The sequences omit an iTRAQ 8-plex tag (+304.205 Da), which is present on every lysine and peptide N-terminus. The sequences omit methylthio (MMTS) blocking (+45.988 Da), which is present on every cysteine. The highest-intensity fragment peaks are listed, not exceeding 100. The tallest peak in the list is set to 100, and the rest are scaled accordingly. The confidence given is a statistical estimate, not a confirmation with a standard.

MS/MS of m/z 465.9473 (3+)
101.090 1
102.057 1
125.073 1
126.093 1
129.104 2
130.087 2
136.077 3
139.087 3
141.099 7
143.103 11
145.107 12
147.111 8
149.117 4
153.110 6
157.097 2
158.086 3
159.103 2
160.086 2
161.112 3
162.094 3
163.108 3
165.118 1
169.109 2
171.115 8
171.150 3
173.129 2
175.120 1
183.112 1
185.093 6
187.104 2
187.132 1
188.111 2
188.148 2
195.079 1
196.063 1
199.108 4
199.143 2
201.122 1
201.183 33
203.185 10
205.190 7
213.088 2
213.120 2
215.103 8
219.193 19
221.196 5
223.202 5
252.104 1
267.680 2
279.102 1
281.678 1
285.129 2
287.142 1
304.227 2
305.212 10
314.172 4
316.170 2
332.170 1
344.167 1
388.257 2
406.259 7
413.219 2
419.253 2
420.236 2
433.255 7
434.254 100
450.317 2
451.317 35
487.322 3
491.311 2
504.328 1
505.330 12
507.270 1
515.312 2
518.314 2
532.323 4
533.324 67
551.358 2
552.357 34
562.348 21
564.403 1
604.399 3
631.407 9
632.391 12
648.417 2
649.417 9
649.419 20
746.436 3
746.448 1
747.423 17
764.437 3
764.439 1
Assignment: EVVDPTK (prob. 99%)
Modifications: only the fixed ones
Chemical formula: C48[13C]14H106N14[15N]2O19
Calculated monoisotopic mass: 1394.8231 Da
Share of listed intensity explained: 58%
Cleavages seen: 6 of 6
Species: Bos taurus
Annotation: 171.15 int VV-CO; 185.09 int DP-CO; 199.11 int PT; 199.14 int VV; 213.09 int DP; 215.10 int VD; 267.68 y2-H2O++; 305.21 intact tag; 314.17 int VVD; 406.26 a1; 434.25 b1; 451.32 y1; 505.33 a2; 515.31 b2-H2O; 533.32 b2; 552.36 y2; 604.40 a3; 631.41 y3-H2O; 632.39 b3; 649.42 y3; 746.44 y4-H2O; 747.42 b4; 764.44 y4

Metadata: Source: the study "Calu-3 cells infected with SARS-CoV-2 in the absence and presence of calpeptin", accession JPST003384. Sample: Homo sapiens. Conditions of this sample: strain: Calu-3; material: cells. enzyme=trypsin. Which instrument? TripleTOF 5600.